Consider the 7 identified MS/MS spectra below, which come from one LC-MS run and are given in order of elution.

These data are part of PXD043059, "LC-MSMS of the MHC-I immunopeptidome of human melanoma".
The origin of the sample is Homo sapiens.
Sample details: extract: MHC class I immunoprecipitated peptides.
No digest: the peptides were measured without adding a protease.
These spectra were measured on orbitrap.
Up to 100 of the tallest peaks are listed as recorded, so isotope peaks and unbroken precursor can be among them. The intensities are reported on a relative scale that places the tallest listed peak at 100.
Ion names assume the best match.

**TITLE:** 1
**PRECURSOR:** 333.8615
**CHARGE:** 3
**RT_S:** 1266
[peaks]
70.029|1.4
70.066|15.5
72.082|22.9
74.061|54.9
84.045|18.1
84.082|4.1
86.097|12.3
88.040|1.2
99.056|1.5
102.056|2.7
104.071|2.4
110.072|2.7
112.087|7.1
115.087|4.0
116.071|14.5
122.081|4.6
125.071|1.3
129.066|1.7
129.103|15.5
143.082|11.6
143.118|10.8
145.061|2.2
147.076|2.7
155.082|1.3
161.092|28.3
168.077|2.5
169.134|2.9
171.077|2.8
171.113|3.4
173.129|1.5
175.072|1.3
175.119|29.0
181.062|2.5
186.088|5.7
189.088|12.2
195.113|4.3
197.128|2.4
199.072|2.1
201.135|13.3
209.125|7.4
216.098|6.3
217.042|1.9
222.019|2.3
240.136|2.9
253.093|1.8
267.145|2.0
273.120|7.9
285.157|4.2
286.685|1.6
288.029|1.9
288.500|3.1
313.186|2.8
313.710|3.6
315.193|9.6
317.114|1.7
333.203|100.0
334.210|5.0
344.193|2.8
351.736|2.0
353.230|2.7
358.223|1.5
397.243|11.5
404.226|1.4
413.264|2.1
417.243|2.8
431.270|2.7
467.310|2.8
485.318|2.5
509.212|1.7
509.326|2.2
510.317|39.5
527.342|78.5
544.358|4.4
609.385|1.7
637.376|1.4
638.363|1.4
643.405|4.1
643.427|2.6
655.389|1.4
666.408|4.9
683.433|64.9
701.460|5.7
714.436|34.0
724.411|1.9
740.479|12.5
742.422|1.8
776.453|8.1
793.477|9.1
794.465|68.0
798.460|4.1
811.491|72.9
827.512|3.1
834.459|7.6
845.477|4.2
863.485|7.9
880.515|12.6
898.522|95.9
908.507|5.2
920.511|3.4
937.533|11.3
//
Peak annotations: 70.066 [immonium P], 72.082 [immonium V], 74.061 [a1+], 84.045 [immonium Q-NH3], 112.087 [immonium R-NH3], 161.092 [a2+], 169.134 [int(VP-CO)], 171.077 [b2-H2O+], 175.119 [y1+], 186.088 [int(QG)], 189.088 [b2+], 197.128 [int(VP)], 216.098 [int(SQ)], 273.120 [int(SQG)], 285.157 [int(QGV)], 313.710 [y5++], 353.230 [int(PVR)], 404.226 [b8-H2O++], 413.264 [y3-NH3+], 510.317 [y4-NH3+], 527.342 [y4+], 609.385 [y5-NH3+], 666.408 [y6-NH3+], 683.433 [y6+], 794.465 [y7-NH3+], 811.491 [y7+], 880.515 [y8-H2O+], 898.522 [y8+]
Ranking:
- TSQGVPVRR [0.99]
Apparently also in the isolation window: SSSPVLKQR [z=3] - 175.072 [b2+], 544.358 [y4+], 643.427 [y5+], 740.479 [y6+], 827.512 [y7+]

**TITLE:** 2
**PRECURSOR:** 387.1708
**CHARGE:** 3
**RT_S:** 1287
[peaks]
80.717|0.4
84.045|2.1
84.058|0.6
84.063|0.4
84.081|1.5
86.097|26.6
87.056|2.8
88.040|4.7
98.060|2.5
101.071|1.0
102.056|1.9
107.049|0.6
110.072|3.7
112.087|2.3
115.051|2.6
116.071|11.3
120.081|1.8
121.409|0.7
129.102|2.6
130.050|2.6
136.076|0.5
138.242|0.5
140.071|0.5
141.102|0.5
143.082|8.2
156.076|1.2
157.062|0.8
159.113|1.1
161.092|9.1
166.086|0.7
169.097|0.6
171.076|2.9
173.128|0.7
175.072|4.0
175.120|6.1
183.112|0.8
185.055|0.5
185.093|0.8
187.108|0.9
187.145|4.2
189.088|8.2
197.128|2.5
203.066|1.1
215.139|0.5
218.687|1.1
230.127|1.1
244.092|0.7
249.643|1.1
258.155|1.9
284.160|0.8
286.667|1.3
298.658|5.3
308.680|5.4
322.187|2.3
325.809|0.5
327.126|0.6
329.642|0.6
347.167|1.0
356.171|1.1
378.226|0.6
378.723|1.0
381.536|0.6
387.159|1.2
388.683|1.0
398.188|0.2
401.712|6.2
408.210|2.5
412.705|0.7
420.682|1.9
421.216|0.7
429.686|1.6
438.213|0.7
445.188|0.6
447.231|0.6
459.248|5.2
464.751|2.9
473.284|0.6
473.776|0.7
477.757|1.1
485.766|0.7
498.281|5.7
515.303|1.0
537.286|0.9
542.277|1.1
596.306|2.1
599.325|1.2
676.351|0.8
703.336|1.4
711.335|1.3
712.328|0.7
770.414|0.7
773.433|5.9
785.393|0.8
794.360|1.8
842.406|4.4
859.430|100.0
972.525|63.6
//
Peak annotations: 88.040 [a1+], 110.072 [immonium H], 112.087 [immonium R-NH3], 120.081 [immonium F], 175.072 [a2+], 175.120 [y1+], 185.055 [b2-H2O+], 203.066 [b2+], 230.127 [y3++], 298.658 [y4++], 322.187 [y2+], 347.167 [y5-H2O++], 356.171 [y5++], 420.682 [y6-H2O++], 429.686 [y6++], 459.248 [y3+], 596.306 [y4+], 711.335 [y5+]
Ranking:
- DSVM(+15.99)DHHFR [0.90]

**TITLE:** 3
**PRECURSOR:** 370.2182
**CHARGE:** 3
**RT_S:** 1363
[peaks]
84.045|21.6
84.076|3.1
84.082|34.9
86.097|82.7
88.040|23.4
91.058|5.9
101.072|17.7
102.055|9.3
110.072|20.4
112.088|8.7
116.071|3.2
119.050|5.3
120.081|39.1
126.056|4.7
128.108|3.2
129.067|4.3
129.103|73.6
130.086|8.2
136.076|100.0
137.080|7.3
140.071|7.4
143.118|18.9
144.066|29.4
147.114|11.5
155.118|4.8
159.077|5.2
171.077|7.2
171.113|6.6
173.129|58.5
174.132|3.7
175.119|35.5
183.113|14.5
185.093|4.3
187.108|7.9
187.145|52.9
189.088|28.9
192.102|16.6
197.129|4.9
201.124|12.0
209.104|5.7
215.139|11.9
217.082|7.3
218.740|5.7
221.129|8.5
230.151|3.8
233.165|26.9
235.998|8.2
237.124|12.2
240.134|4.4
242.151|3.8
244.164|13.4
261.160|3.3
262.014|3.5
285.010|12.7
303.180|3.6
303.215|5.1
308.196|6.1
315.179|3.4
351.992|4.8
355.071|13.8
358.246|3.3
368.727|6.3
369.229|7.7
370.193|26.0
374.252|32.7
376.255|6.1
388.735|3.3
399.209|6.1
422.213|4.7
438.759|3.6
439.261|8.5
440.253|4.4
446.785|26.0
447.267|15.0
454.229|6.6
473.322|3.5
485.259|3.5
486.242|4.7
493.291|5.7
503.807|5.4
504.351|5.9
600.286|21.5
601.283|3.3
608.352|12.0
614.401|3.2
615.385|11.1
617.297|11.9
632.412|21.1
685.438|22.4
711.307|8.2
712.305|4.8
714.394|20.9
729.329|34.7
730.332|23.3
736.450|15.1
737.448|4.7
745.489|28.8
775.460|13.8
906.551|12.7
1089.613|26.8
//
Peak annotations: 84.045 [immonium Q-NH3], 84.082 [immonium K-NH3], 86.097 [immonium L/I], 88.040 [a1+], 101.072 [immonium Q], 120.081 [immonium F], 129.103 [y1-H2O+], 130.086 [y1-NH3+], 147.114 [y1+], 189.088 [a2+], 217.082 [b2+], 244.164 [y4-NH3++], 308.196 [y5-NH3++], 358.246 [y3-H2O+], 376.255 [y3+], 446.785 [y7++], 504.351 [y4+], 614.401 [y5-H2O+], 615.385 [y5-NH3+], 632.412 [y5+], 745.489 [y6+]
Ranking:
- DTFIQKTKK [0.99]
Apparently also in the isolation window: YTIENSSHR [z=3] - 175.119 [y1+], 399.209 [y3+], 486.242 [y4+], 600.286 [y5+], 729.329 [y6+]

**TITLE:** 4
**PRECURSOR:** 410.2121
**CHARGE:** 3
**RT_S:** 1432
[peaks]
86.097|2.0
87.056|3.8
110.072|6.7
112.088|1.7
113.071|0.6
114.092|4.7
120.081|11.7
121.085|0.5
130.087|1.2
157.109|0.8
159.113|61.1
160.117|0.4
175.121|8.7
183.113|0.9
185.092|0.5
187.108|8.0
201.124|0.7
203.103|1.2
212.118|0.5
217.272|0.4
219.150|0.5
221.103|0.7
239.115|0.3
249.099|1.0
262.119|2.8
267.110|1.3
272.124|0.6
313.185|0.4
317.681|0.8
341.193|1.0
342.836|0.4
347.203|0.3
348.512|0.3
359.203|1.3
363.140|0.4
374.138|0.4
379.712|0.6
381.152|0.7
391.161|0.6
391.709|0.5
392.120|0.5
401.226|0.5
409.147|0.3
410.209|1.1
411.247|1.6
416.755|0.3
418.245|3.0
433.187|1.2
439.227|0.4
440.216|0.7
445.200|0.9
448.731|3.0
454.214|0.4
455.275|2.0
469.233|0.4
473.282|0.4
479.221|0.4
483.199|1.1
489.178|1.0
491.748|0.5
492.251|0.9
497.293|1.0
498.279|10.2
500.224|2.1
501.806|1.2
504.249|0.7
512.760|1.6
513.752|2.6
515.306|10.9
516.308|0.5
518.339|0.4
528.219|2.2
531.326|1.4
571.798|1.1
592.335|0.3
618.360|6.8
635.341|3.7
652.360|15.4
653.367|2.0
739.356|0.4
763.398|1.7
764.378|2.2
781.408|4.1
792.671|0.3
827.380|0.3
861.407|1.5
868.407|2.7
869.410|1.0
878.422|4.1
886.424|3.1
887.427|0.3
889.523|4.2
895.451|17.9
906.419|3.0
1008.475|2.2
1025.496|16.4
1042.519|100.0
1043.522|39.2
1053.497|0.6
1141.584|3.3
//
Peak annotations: 87.056 [immonium N], 110.072 [immonium H], 112.088 [immonium R-NH3], 120.081 [immonium F], 121.085 [immonium F M+1], 157.109 [y1-H2O+], 159.113 [a2+], 160.117 [a2+ M+1], 175.121 [y1+], 185.092 [int(PS)], 187.108 [b2+], 239.115 [int(EH-CO)], 249.099 [int(EH-H2O)], 262.119 [int(FN)], 267.110 [int(EH)], 317.681 [y5-H2O++], 341.193 [int(PSR)], 363.140 [int(NEH-H2O)], 381.152 [int(NEH)], 391.161 [int(FNE)], 401.226 [y3-NH3+], 410.209 [precursor+++], 439.227 [y7-H2O++], 497.293 [y4-H2O+], 498.279 [y4-NH3+], 512.760 [y8-H2O++], 515.306 [y4+], 516.308 [y4+ M+1], 528.219 [int(FNEH)], 635.341 [y5-NH3+], 652.360 [y5+], 653.367 [y5+ M+1], 763.398 [y6-H2O+], 764.378 [y6-NH3+], 781.408 [y6+], 878.422 [y7-NH3+], 895.451 [y7+], 1025.496 [y8-NH3+], 1042.519 [y8+], 1043.522 [y8+ M+1], 1141.584 [y9+]
Ranking:
- SVFNEHPSRR [0.99]

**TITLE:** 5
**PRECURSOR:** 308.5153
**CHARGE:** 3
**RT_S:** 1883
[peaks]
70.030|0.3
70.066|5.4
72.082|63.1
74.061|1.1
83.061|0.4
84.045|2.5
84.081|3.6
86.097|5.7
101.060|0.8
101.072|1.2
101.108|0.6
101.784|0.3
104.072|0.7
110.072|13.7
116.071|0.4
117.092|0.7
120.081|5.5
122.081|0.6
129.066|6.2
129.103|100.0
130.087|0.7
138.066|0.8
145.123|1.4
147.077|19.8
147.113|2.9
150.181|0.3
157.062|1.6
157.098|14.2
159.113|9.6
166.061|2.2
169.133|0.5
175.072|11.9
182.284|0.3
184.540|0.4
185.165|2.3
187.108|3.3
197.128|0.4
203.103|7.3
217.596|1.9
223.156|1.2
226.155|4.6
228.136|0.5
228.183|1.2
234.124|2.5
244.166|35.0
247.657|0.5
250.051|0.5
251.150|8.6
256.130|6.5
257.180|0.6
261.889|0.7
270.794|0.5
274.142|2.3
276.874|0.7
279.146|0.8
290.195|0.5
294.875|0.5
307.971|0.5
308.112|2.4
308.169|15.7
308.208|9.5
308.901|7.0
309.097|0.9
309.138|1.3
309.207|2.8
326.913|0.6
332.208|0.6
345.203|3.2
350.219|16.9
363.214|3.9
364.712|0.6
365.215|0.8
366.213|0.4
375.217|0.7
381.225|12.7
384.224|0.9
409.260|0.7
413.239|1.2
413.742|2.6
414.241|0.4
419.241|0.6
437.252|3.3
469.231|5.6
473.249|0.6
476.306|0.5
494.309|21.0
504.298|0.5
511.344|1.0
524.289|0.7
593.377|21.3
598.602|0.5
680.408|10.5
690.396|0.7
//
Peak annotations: 70.066 [immonium P], 72.082 [immonium V], 74.061 [y1++], 84.081 [immonium K-NH3], 86.097 [immonium L/I], 101.108 [immonium K], 110.072 [immonium H], 129.103 [a2+], 130.087 [y1-NH3+], 147.077 [int(SS-CO)], 147.113 [y1+], 157.062 [int(SS-H2O)], 157.098 [b2+], 159.113 [int(VS-CO)], 175.072 [int(SS)], 187.108 [int(VS)], 223.156 [int(IH-CO)], 226.155 [y2-H2O+], 244.166 [y2+], 247.657 [y4++], 251.150 [int(IH)], 256.130 [int(VSS-H2O)], 274.142 [int(VSS)], 350.219 [int(VIH)], 363.214 [y3-H2O+], 375.217 [y7-H2O++], 381.225 [y3+], 384.224 [y7++], 437.252 [int(SVIH)], 494.309 [y4+], 593.377 [y5+], 680.408 [y6+]
Ranking:
- GVSSVIHPK [0.99]

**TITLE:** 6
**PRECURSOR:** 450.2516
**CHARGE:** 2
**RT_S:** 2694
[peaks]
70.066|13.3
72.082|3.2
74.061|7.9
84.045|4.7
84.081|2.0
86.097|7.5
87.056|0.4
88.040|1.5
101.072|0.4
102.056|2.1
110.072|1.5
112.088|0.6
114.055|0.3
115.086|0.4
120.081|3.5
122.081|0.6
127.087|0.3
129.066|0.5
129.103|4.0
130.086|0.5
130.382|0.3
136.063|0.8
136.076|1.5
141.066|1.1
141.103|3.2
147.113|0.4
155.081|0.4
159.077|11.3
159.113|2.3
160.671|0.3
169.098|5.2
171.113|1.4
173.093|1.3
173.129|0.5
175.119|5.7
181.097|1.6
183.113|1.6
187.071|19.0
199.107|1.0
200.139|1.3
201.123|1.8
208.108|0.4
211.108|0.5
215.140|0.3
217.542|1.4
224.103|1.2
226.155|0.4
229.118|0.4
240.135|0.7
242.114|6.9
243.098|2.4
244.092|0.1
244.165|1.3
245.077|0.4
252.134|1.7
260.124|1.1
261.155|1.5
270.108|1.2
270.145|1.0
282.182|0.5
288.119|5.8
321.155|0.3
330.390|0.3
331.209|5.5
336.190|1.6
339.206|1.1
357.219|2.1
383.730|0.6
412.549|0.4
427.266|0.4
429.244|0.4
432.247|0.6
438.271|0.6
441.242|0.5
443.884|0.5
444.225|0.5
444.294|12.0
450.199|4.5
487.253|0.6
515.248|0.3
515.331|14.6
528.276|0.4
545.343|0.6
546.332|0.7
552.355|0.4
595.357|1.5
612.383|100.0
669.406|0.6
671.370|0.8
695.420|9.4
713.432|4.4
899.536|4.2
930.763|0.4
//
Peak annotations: 70.066 [immonium P], 72.082 [immonium V], 74.061 [immonium T], 86.097 [immonium L/I], 88.040 [a1+], 112.088 [immonium R-NH3], 141.103 [int(PA-CO)], 155.081 [int(AT-H2O)], 159.077 [a2+], 169.098 [int(PA)], 171.113 [int(LG)], 173.093 [int(AT)], 175.119 [y1+], 181.097 [int(TP-H2O)], 187.071 [b2+], 199.107 [int(TP)], 252.134 [int(ATP-H2O)], 260.124 [a3+], 270.108 [b3-H2O+], 270.145 [int(ATP)], 282.182 [int(PAL)], 288.119 [b3+], 331.209 [y3+], 357.219 [y7++], 383.730 [y8-H2O++], 427.266 [y4-NH3+], 438.271 [int(PALGV)], 441.242 [precursor-H2O++], 444.294 [y4+], 515.331 [y5+], 595.357 [y6-NH3+], 612.383 [y6+], 695.420 [y7-H2O+], 713.432 [y7+]
Ranking:
- DATPALGVR [0.99]

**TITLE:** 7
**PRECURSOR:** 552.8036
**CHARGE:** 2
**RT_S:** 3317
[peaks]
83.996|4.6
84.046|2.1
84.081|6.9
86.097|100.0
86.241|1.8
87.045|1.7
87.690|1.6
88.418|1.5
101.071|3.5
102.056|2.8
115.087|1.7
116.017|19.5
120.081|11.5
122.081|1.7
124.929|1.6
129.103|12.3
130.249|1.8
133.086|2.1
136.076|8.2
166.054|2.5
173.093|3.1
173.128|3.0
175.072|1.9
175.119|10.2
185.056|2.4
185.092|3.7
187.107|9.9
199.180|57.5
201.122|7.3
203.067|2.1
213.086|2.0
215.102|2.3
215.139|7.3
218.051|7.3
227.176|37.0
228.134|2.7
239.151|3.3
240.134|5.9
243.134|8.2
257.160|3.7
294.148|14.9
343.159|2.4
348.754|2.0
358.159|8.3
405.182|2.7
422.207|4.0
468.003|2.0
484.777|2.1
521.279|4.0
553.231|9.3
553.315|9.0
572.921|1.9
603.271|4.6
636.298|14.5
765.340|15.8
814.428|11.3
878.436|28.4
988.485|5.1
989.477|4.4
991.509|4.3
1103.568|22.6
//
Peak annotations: 84.046 [immonium E-H2O], 84.081 [immonium K-NH3], 86.097 [immonium L/I], 101.071 [immonium Q], 102.056 [immonium E], 166.054 [y1+], 187.107 [int(DV-CO)], 199.180 [a2+], 215.102 [int(DV)], 215.139 [int(LE-CO)], 227.176 [b2+], 228.134 [int(VQ)], 243.134 [int(LE)], 257.160 [int(QK)], 294.148 [y2+], 343.159 [int(DVQ)], 358.159 [int(LED)], 405.182 [y3-NH3+], 422.207 [y3+], 521.279 [y4+], 636.298 [y5+], 765.340 [y6+], 814.428 [y7-CH4SO+], 878.436 [y7+], 991.509 [y8+]
Ranking:
- ILLEDVQKM(+15.99) [0.99]